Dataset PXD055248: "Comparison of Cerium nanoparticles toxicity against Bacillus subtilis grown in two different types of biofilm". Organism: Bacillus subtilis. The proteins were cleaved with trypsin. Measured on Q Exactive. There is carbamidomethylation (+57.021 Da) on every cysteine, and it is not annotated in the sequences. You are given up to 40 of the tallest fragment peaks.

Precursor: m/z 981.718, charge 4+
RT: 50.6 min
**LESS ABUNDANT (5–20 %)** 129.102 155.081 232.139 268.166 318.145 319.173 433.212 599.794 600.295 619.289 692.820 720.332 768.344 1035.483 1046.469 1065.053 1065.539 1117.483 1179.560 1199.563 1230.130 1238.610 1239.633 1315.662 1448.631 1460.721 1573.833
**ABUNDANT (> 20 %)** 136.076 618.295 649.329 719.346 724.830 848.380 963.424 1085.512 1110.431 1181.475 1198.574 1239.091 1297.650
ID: GIM[Oxidation]VDKDFYLVYIQSKPDPYSPGLAM[Oxidation]DETGQNSGR, very high
Modified residues: oxidation on M3 and oxidation on M26 | Chemical formula: C172H263N43O58S2 | Bond coverage: 18 of 34 | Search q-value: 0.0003 | From protein: Bacillopeptidase F (bpr, P16397) | Protein's organism: Bacillus subtilis
Explained peaks: {"Imm-Y": 136.076, "internal-PG": 155.081, "y2": 232.139, "internal-PGL": 268.166, "b3": 318.145, "y3": 319.173, "y4": 433.212, "b10 2+": 599.794, "y6-H2O": 600.295, "y6": 618.295, "b11 2+": 649.329, "y7": 719.346, "y14 2+": 724.830, "y15 2+": 768.344, "y8": 848.380, "y9": 963.424, "b18 2+": 1065.053, "b9": 1085.512, "y10": 1110.431, "y11-CH4SO": 1117.483, "y11": 1181.475, "b10": 1198.574, "b21 2+": 1238.610, "b11": 1297.650, "b23 2+": 1315.662, "y14": 1448.631, "b12": 1460.721}